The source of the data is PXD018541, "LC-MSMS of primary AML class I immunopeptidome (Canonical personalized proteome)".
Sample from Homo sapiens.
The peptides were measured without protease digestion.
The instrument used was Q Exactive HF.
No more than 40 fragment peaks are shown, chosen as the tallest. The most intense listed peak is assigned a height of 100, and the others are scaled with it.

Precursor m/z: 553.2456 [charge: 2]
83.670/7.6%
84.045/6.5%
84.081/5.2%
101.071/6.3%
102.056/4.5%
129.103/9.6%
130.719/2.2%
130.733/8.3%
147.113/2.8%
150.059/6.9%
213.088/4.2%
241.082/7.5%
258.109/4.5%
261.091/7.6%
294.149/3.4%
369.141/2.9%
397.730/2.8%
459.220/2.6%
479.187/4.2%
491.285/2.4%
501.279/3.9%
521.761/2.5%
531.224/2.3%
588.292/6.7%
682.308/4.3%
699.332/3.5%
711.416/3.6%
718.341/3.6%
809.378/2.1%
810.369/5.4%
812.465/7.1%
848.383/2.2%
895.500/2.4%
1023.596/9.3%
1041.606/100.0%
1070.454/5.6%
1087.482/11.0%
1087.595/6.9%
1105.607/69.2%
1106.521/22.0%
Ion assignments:
150.06	y1 +M
848.38	y7
258.11	b2 +QE
699.33	b6
261.09	y2-H2O
241.08	b2-NH3
682.31	b6-NH3
809.38	b7-H2O
810.37	b7-NH3
101.07	a1
84.05	imm(E-H2O)
84.08	imm(K-NH3)
102.06	imm(E)
First choice: QEKPSEQEM
Reliability: fairly high, 85%
Other possibilities: none of these (very low, 15%)
PTMs: none
Formula: C44H72N12O19S
Calculated mass: 1104.4757 Da
Precursor error: +0.8 ppm
Backbone bonds with an ion: 3 of 8
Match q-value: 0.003
Measured neutral mass: 1104.477 Da